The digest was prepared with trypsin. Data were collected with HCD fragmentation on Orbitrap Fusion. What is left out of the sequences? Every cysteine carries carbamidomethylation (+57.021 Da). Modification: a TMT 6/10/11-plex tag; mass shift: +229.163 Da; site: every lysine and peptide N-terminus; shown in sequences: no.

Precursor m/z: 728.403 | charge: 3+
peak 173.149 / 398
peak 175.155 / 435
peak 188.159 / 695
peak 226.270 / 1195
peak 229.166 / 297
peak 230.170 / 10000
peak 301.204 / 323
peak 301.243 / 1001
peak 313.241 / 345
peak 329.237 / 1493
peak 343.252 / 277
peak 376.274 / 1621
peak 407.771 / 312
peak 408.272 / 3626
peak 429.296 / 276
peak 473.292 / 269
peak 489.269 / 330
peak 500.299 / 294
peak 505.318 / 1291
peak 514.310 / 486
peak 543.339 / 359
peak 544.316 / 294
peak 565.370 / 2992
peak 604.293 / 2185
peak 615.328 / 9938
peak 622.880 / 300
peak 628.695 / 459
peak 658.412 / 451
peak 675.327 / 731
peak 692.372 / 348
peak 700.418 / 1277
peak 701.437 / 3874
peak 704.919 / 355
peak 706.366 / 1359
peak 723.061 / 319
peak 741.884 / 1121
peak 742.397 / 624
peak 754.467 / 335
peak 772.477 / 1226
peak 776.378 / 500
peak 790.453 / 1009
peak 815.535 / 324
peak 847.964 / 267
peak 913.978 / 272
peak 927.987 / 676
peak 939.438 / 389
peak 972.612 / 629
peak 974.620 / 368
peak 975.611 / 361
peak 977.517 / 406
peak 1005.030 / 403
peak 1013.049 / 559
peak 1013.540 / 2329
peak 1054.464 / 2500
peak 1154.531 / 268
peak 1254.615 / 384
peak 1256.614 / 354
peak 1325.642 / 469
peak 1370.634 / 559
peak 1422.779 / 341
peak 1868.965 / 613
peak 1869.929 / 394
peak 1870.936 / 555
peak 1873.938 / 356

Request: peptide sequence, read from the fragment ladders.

The precursor sits at m/z 728.403 with charge 3+, so the neutral mass is 2182.187 Da.

Start at 19.018 (water plus a proton) and follow the y series from the C-terminus:
y1 376.274: +357.256 = K(+229.16)
y2 505.318: +129.044 = E
y4 701.437: +196.119 = a mass that would fit P + V
y5 772.477: +71.040 = A
MH+ exceeds the last y ion by 1410.72, corresponding to an open gap

The b ladder begins at 1.007 (a proton) and is read from the N-terminus:
b1 329.237: +328.230 = V with the terminal +229.16
b2 489.269: +160.032 = C(+57.02)
b3 604.293: +115.024 = D
b4 675.327: +71.034 = A
b5 776.378: +101.051 = T
b6 939.438: +163.060 = Y
b7 1054.464: +115.026 = D

Given the precursor mass, the b ion at 1054.464 and the y ion at 772.477 break bonds that are 357.26 apart: K(+229.16)

Putting the steps together: VCDATYDKA{196.119}EK. This is not a full sequence.

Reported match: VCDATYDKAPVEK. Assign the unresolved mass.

196.119 = PV (calculated 196.121)
Whole peptide: calculated 2182.191 Da, measured 2182.187.

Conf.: 99%
Peak identities:
ion	m/z
whole tag	230.170
a1	301.243
b1	329.237
y1	376.274
b2	489.269
y2	505.318
y6^2	565.370
b3	604.293
y7^2	622.880
b4	675.327
y4	701.437
b8^2	706.366
b9^2	741.884
y5-18	754.467
y5	772.477
b5	776.378
y10^2	790.453
y11^2	847.964
y12^2	927.987
b6	939.438
b7	1054.464